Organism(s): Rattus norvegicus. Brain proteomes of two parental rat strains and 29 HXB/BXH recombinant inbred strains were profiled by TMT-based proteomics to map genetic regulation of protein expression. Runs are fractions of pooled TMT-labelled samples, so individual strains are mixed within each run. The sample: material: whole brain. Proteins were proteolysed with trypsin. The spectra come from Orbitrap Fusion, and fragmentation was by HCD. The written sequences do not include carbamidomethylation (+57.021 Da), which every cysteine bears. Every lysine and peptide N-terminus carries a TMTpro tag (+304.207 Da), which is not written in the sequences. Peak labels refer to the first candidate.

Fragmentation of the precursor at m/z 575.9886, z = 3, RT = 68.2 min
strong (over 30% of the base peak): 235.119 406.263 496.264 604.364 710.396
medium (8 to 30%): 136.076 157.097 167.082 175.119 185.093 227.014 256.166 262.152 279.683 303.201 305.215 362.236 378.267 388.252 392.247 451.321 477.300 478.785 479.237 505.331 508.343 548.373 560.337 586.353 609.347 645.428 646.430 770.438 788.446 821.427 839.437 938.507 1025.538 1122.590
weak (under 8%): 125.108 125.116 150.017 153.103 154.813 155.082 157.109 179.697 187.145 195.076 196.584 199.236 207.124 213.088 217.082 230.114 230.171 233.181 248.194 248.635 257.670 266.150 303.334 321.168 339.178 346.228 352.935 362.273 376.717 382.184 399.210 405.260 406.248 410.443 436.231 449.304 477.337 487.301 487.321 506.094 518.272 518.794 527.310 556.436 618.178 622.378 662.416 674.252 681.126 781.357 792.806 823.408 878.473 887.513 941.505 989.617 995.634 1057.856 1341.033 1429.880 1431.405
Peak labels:
y1: 175.119
y2: 262.152
y3: 399.210
y4: 496.264
y4++: 248.635
y5: 609.347
y6: 710.396
y7: 839.437
y8: 938.507
y9: 1025.538
y10: 1122.590
b1: 406.263
b3: 604.364
b5: 788.446
b6: 887.513
y1-H2O: 157.109
y3-NH3: 382.184
y4-NH3: 479.237
y7-H2O: 821.427
b3-H2O: 586.353
b5-H2O: 770.438
a1: 378.267
int PS-CO: 157.097
int PS-H2O: 167.082
int PS: 185.093
int PH-CO: 207.124
int PH: 235.119
intact tag: 305.215
Peptide: TPTPSVETLPHSR [very strong]
Elemental formula: C69[13C]7H125N19[15N]2O24 | Precursor error: +3.3 ppm | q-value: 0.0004 | Neutral mass: 1724.944 Da | Order not shown by the fragments: P2-T3